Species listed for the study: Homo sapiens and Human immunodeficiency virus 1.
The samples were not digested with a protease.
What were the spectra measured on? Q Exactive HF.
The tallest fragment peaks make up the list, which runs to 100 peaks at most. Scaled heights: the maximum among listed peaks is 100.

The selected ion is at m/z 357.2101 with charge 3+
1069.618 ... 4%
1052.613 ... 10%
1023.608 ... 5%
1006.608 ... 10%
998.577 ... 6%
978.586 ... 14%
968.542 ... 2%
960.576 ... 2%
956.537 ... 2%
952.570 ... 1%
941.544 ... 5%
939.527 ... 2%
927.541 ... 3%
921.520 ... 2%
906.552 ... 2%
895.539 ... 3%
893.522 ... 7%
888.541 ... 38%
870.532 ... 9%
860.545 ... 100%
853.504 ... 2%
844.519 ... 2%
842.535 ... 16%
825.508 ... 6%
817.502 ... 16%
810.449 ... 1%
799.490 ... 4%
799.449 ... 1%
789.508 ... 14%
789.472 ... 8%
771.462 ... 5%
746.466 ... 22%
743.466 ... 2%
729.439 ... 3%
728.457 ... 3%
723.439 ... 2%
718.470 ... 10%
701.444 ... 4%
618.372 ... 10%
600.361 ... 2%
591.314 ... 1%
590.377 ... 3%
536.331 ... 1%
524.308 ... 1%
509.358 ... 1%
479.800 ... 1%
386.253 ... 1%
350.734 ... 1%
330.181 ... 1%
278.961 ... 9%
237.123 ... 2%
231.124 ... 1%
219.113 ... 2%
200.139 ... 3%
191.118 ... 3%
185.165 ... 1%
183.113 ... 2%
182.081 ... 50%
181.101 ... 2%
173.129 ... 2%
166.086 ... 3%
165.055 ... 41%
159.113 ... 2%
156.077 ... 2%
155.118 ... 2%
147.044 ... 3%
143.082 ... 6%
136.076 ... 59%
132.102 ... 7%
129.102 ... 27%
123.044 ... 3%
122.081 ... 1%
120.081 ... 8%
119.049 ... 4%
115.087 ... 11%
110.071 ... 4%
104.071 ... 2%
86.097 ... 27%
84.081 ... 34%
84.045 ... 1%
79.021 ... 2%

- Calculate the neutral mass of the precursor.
  1068.608 Da, found by subtracting 1.00728 from the m/z and multiplying the difference by 3.

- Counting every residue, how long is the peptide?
  Residue count: 9.

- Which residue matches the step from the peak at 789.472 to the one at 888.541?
  The distance between the peaks is 99.069, which fits the residue mass of valine (V), 99.068.

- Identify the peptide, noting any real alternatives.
  1) AAKKRFSVY [99%]

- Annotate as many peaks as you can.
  [(84.08, "imm. K-NH3"), (115.09, "a2"), (120.08, "imm. F"), (136.08, "imm. Y"), (143.08, "b2"), (182.08, "y1"), (200.14, "b4²⁺"), (771.46, "b7-H2O"), (789.47, "b7"), (799.45, "y6"), (860.55, "a8"), (870.53, "b8-H2O"), (888.54, "b8"), (927.54, "y7"), (998.58, "y8"), (1069.62, "precursor")]

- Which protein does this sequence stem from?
  Translation initiation factor eIF2B subunit alpha (EIF2B1, Q14232, Homo sapiens), residues 143 to 151.

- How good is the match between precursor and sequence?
  Error +0.4 ppm vs. calculated m/z 357.2099.